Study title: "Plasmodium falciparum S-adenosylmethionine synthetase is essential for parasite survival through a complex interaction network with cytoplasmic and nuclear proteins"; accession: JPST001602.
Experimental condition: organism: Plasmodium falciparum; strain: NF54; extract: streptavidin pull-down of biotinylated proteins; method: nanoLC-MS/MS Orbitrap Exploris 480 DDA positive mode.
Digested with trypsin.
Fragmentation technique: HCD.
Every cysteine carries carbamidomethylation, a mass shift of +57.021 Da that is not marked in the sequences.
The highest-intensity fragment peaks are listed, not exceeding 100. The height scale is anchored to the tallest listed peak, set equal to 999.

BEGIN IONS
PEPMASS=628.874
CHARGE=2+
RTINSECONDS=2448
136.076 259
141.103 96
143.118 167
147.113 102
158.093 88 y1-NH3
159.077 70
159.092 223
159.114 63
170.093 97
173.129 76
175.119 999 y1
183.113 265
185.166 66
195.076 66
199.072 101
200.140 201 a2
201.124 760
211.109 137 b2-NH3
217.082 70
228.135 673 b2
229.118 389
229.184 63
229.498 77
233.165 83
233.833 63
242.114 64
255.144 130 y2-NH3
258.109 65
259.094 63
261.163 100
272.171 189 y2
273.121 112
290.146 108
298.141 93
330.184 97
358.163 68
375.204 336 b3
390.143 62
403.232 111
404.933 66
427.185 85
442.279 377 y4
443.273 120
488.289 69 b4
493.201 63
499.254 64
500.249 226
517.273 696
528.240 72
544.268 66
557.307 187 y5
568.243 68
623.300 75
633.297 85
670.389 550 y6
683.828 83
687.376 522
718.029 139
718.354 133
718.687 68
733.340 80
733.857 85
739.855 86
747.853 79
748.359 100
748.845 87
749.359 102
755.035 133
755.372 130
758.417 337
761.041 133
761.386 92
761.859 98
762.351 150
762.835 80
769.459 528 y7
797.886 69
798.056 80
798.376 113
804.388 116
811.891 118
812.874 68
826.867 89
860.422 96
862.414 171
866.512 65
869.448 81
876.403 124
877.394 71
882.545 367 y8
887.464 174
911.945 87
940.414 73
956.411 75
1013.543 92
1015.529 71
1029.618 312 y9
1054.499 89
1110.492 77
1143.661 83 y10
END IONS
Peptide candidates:
- LNFLVLN[Deamidated]GIPR (confidence 99%)
Modifications: deamidation on N7
Molecular formula: C59H97N15O15
Explained intensity: 33%
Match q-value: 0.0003
Stretches of unproven order: G8-I9